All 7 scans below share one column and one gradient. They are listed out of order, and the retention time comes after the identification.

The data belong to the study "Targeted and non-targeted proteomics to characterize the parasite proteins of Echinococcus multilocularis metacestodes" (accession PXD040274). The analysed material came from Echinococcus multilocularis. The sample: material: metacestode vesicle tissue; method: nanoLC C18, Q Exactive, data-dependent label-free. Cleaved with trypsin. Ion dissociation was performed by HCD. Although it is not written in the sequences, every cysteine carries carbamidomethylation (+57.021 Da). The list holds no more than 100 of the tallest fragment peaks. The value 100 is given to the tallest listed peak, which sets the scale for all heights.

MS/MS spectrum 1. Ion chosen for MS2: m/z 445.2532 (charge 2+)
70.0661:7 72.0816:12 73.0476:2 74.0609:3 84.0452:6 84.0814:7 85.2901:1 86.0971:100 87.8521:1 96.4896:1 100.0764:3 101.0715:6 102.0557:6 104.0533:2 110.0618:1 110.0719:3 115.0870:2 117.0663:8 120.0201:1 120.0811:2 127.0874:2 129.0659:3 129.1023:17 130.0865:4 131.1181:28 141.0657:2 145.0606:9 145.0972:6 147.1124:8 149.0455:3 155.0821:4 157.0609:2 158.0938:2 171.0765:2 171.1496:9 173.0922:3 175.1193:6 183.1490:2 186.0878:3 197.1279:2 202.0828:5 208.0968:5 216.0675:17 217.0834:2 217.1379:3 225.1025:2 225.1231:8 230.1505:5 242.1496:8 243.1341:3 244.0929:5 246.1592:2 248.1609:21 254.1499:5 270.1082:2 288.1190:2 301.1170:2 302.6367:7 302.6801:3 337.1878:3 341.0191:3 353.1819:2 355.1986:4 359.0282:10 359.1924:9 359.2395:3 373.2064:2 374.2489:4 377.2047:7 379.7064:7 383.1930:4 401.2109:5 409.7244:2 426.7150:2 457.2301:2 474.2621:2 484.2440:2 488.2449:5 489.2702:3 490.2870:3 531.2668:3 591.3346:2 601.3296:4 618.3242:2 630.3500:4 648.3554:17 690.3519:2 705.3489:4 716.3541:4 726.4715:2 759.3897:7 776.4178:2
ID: LQGTIETK
Confidence: 99%
Also possible: n/a
Peak labels: 86.0971 -> imm. L/I, 248.1609 -> y2, 129.1023 -> y1-H2O, 648.3554 -> y6, 359.1924 -> y3-H2O, 242.1496 -> b2, 225.1231 -> b2-NH3, 147.1124 -> y1, 379.7064 -> y7-H2O^2, 377.2047 -> y3, 84.0814 -> imm. K-NH3, 759.3897 -> y7-NH3, 84.0452 -> imm. E-H2O, 101.0715 -> imm. Q, 102.0557 -> imm. E, 230.1505 -> y2-H2O, 383.1930 -> b4-NH3, 630.3500 -> y6-H2O, 130.0865 -> y1-NH3, 74.0609 -> imm. T, 243.1341 -> int IE, 490.2870 -> y4, 186.0878 -> int QG, 776.4178 -> y7, 591.3346 -> y5, 158.0938 -> int QG-CO
tR = 15.7 min

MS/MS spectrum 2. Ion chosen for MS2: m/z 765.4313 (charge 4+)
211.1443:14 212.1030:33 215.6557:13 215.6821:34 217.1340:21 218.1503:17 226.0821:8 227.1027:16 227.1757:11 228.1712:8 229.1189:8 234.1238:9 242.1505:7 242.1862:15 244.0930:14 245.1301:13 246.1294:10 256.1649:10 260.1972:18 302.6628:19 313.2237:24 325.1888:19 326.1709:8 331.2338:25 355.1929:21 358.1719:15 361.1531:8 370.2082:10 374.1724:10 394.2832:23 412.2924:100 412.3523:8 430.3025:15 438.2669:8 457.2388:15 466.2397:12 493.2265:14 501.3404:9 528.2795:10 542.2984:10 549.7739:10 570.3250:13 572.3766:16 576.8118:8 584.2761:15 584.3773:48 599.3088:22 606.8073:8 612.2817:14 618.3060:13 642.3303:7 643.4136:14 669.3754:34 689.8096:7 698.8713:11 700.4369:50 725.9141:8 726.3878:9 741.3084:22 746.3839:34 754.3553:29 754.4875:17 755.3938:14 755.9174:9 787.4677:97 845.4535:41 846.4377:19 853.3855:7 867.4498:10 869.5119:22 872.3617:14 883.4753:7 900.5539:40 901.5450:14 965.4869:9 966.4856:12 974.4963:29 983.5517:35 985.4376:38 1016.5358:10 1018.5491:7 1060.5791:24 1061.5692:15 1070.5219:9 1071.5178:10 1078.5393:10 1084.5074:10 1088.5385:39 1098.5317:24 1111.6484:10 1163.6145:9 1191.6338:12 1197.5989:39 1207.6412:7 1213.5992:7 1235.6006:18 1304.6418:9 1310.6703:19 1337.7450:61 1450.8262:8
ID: ALKVPFETHEMLIVLPEKNDGLPNLLK
Confidence: 99%
Also possible: n/a
Peak labels: 412.2924 -> b4, 1337.7450 -> y12, 584.3773 -> y5, 983.5517 -> y9, 669.3754 -> y12^2, 313.2237 -> b3, 394.2832 -> b4-H2O, 869.5119 -> y8, 325.1888 -> int LPN, 260.1972 -> y2, 754.4875 -> y7, 242.1862 -> y2-H2O, 358.1719 -> int KND, 612.2817 -> int PFETH, 698.8713 -> b12^2, 1111.6484 -> y10, 374.1724 -> int PFE, 576.8118 -> b10^2, 1450.8262 -> y13, 725.9141 -> y13^2, 642.3303 -> b11^2
Further peaks fit a co-eluting peptide: KGDQLGFVENFCLSGAAAVIAK, charge 3, m/z 765.73; its peaks: 218.1503 -> y2, 331.2338 -> y3, 430.3025 -> y4, 501.3404 -> y5, 572.3766 -> y6, 643.4136 -> y7, 700.4369 -> y8, 746.3839 -> b7, 787.4677 -> y9, 845.4535 -> b8, 900.5539 -> y10, 974.4963 -> b9, 1060.5791 -> y11, 1088.5385 -> b10, 1235.6006 -> b11
tR = 42.4 min

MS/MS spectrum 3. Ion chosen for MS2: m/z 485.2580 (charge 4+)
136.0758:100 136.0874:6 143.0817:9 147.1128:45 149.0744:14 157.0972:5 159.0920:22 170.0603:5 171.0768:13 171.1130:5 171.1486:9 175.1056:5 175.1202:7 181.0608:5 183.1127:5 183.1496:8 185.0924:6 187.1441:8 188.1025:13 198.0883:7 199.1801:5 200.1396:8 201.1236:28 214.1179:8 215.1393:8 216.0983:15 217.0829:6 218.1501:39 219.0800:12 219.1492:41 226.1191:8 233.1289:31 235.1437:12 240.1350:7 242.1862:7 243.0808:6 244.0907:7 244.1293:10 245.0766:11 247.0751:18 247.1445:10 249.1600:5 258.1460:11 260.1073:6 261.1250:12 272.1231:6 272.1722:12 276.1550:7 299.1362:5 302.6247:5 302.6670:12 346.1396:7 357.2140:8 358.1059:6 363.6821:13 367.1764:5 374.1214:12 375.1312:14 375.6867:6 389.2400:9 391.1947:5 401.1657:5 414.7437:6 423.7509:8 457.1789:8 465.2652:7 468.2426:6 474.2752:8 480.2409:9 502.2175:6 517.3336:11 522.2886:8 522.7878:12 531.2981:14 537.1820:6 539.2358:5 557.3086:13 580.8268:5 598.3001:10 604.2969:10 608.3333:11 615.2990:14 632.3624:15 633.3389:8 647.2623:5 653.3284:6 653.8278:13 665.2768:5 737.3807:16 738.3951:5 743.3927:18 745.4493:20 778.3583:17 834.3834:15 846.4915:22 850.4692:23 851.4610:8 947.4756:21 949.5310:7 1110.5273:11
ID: LKDEEYVNTTLDKLEK
Confidence: 99%
Also possible: n/a
Peak labels: 136.0758 -> imm. Y, 147.1128 -> y1, 846.4915 -> y7, 745.4493 -> y6, 778.3583 -> b6, 632.3624 -> y5, 615.2990 -> b5, 531.2981 -> y9^2, 653.8278 -> b11^2, 374.1214 -> int DEE, 522.7878 -> y9-NH3^2, 517.3336 -> y4, 258.1460 -> y2-H2O, 389.2400 -> y3, 522.2886 -> y9-H2O^2, 357.2140 -> b3, 423.7509 -> y7^2, 474.2752 -> y8^2, 276.1550 -> y2, 242.1862 -> b2, 465.2652 -> y8-H2O^2, 468.2426 -> b4-H2O, 537.1820 -> int DEEY, 414.7437 -> y7-H2O^2, 502.2175 -> int KDEE, 580.8268 -> y10^2
Further peaks fit a co-eluting peptide: MQDMVLEKFDAK, charge 3, m/z 485.57; its peaks: 218.1501 -> y2, 260.1073 -> b2, 375.1312 -> b3, 737.3807 -> y6, 850.4692 -> y7, 949.5310 -> y8
tR = 29.3 min

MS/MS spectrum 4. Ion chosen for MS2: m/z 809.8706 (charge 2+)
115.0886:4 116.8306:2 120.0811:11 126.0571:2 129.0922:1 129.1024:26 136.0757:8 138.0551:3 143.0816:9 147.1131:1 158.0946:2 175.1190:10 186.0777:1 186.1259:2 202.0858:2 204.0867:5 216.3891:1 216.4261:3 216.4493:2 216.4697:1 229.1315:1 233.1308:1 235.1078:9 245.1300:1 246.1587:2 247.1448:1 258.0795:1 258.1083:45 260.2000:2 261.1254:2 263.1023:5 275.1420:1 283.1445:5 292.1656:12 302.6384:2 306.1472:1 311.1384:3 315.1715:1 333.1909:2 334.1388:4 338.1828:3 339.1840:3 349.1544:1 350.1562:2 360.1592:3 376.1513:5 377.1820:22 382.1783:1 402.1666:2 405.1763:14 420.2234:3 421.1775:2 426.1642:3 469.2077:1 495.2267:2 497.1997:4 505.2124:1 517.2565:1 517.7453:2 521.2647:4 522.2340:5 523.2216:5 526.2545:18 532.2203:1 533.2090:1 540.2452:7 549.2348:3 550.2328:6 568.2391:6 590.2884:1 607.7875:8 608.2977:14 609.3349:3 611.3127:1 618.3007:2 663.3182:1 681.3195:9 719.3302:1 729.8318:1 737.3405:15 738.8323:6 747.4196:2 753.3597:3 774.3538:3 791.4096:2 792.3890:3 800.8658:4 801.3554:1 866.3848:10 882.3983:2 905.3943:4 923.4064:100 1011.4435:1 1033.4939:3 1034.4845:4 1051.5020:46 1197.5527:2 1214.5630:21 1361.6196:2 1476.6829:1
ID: AADFYKGEESTSSAR
Confidence: 99%
Also possible: n/a
Peak labels: 923.4064 -> y9, 1051.5020 -> y10, 258.1083 -> b3, 377.1820 -> b7^2, 1214.5630 -> y11, 526.2545 -> y10^2, 737.3405 -> y7, 608.2977 -> y6, 405.1763 -> b4, 292.1656 -> int YK, 120.0811 -> imm. F, 866.3848 -> y8, 175.1190 -> y1, 681.3195 -> y12^2, 143.0816 -> b2, 235.1078 -> int DF-CO, 136.0757 -> imm. Y, 607.7875 -> y11^2, 540.2452 -> a5, 568.2391 -> b5, 550.2328 -> b5-H2O, 738.8323 -> y13^2, 283.1445 -> int FY-CO, 263.1023 -> int DF, 334.1388 -> int ADF, 800.8658 -> precursor-H2O^2, 905.3943 -> y9-H2O, 497.1997 -> int ADFY, 115.0886 -> a2, 521.2647 -> y5, 1034.4845 -> y10-NH3, 311.1384 -> int FY, 1033.4939 -> y10-H2O, 426.1642 -> int DFY, 774.3538 -> y14^2, 753.3597 -> b7, 420.2234 -> y4, 1361.6196 -> y12, 333.1909 -> y3, 517.7453 -> y10-NH3^2, 158.0946 -> y1-NH3, 882.3983 -> b8, 246.1587 -> y2, 229.1315 -> y2-NH3, 801.3554 -> precursor-NH3^2, 719.3302 -> y7-H2O, 729.8318 -> y13-H2O^2, 1011.4435 -> b9, 590.2884 -> y6-H2O
tR = 17.8 min

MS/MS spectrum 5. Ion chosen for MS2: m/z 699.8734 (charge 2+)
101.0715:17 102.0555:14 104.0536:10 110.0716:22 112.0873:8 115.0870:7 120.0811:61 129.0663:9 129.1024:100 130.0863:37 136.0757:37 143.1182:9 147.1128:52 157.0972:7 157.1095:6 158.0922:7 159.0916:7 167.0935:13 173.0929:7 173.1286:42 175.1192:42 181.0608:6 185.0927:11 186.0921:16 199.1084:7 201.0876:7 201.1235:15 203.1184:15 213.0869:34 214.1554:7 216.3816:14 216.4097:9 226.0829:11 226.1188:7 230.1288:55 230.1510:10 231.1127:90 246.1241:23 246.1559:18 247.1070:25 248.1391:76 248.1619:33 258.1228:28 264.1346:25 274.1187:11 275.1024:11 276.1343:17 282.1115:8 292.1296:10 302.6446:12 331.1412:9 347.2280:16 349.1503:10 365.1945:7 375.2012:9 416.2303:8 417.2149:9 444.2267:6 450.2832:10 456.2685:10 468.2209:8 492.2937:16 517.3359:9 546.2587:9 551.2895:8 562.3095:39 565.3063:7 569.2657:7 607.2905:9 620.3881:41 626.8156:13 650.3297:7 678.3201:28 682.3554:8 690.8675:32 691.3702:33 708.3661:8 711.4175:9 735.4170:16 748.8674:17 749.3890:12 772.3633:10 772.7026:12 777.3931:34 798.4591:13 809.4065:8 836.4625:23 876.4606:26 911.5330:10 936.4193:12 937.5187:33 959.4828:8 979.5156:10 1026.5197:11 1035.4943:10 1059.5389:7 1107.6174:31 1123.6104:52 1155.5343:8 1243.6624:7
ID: QYGLTTDGIFRK
Confidence: 99%
Also possible: n/a
Peak labels: 129.1024 -> y1-H2O, 120.0811 -> imm. F, 147.1128 -> y1, 620.3881 -> y5, 136.0757 -> imm. Y, 130.0863 -> y1-NH3, 937.5187 -> y8, 691.3702 -> precursor-H2O^2 isotope, 690.8675 -> precursor-H2O^2, 1107.6174 -> y10, 264.1346 -> a2, 836.4625 -> y7, 101.0715 -> a1, 735.4170 -> y6, 626.8156 -> b11^2, 275.1024 -> b2-NH3, 274.1187 -> b2-H2O, 292.1296 -> b2, 349.1503 -> b3, 450.2832 -> y3, 331.1412 -> b3-H2O, 546.2587 -> b5-NH3, 112.0873 -> imm. R-NH3, 444.2267 -> b4-H2O
tR = 28.6 min

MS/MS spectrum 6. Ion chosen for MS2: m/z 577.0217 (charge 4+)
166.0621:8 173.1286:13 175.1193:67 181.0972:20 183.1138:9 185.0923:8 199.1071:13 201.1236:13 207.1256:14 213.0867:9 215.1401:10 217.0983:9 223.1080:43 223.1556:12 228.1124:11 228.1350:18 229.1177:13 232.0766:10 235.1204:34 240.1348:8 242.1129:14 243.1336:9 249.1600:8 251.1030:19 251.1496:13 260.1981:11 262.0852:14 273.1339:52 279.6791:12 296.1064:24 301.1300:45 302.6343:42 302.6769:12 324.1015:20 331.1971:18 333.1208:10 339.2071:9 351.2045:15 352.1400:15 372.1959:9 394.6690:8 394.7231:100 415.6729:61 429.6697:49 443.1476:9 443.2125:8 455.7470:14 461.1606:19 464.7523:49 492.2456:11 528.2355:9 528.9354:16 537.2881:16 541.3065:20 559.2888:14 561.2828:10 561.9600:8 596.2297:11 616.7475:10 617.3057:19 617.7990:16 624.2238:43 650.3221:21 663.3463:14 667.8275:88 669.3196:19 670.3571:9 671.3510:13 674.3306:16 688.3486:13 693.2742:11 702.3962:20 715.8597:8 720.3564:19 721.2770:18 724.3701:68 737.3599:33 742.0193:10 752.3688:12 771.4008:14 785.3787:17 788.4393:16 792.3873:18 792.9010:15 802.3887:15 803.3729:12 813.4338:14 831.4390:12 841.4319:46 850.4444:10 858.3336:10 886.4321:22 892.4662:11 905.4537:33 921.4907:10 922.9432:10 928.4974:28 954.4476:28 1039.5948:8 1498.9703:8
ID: HYCYPHLTCAVDTENIRR
Confidence: 99%
Also possible: n/a
Peak labels: 394.7231 -> y6^2, 667.8275 -> y11^2, 724.3701 -> y12^2, 175.1193 -> y1, 273.1339 -> a2, 429.6697 -> b6^2, 841.4319 -> y14^2, 301.1300 -> b2, 624.2238 -> b4, 235.1204 -> int PH, 296.1064 -> int YC-CO, 886.4321 -> y7-NH3, 324.1015 -> int YC, 617.3057 -> y10^2, 461.1606 -> b3, 228.1350 -> int NI, 721.2770 -> b5, 537.2881 -> y9^2, 528.9354 -> y13^3, 788.4393 -> y6, 792.9010 -> y13^2, 352.1400 -> b5-H2O^2, 262.0852 -> int TC, 207.1256 -> int PH-CO, 251.1496 -> int HL, 279.6791 -> y4^2, 223.1556 -> int HL-CO, 596.2297 -> a4, 333.1208 -> int TCA, 215.1401 -> int LT, 858.3336 -> b6, 616.7475 -> b9^2, 232.0766 -> int CA, 561.2828 -> y14^3, 443.1476 -> b3-H2O, 670.3571 -> y5-NH3, 715.8597 -> y12-NH3^2
tR = 25.3 min

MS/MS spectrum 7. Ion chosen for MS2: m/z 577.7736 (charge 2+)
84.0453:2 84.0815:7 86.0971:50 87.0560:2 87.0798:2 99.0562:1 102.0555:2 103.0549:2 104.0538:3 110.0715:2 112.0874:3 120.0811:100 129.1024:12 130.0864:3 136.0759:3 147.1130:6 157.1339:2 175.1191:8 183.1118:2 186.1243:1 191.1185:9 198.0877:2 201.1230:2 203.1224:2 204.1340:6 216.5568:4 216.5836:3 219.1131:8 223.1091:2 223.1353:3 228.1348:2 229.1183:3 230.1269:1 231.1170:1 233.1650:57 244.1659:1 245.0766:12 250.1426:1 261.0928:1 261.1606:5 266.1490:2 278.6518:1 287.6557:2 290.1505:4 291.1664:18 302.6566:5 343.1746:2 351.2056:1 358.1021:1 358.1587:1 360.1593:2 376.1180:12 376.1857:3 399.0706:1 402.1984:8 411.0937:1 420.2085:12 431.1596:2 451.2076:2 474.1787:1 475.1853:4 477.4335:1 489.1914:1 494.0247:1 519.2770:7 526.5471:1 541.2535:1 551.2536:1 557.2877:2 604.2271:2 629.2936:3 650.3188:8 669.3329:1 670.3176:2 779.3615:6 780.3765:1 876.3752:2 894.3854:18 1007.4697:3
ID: FIDEMVESGK
Confidence: 99%
Also possible: n/a
Peak labels: 120.0811 -> imm. F, 233.1650 -> a2, 86.0971 -> imm. L/I, 291.1664 -> y3, 894.3854 -> y8, 376.1180 -> int DEM, 129.1024 -> y1-H2O, 420.2085 -> y4, 245.0766 -> int DE, 650.3188 -> y6, 402.1984 -> y4-H2O, 84.0815 -> imm. K-NH3, 519.2770 -> y5, 204.1340 -> y2, 779.3615 -> y7, 147.1130 -> y1, 261.1606 -> b2, 475.1853 -> int DEMV, 229.1183 -> int ID, 1007.4697 -> y9, 376.1857 -> b3, 130.0864 -> y1-NH3, 104.0538 -> imm. M, 876.3752 -> y8-H2O, 201.1230 -> int ID-CO, 360.1593 -> int EMV, 84.0453 -> imm. E-H2O, 203.1224 -> int MV-CO, 102.0555 -> imm. E, 231.1170 -> int MV, 186.1243 -> y2-H2O, 358.1587 -> int IDE
tR = 25.6 min